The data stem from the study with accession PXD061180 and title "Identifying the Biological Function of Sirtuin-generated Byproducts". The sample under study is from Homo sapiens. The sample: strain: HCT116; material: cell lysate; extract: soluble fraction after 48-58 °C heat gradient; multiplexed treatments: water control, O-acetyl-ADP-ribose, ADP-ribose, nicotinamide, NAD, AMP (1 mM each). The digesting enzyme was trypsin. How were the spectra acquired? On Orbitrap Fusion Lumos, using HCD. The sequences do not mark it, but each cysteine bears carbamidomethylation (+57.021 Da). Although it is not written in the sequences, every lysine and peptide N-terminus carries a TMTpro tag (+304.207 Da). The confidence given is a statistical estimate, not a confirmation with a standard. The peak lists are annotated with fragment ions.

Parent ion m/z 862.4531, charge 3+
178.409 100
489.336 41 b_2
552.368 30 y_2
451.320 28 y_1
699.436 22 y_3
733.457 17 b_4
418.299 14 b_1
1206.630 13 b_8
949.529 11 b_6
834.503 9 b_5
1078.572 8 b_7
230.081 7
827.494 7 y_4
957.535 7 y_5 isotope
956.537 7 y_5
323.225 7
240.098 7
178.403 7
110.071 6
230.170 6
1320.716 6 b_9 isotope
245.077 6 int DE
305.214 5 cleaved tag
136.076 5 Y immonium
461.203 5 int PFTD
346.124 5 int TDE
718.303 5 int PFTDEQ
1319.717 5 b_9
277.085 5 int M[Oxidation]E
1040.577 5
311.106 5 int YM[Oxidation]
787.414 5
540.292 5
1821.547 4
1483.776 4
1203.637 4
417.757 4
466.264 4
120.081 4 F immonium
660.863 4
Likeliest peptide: LAPFTDEQLYM[Oxidation]EQFTK
Probability: 99%
Protein: Histone-arginine methyltransferase CARM1 (CARM1, Q86X55)
Residues: 294-309
Neutral mass: 2584.337 Da
Order not fixed by the main ion series: P3-F4, Y10-M11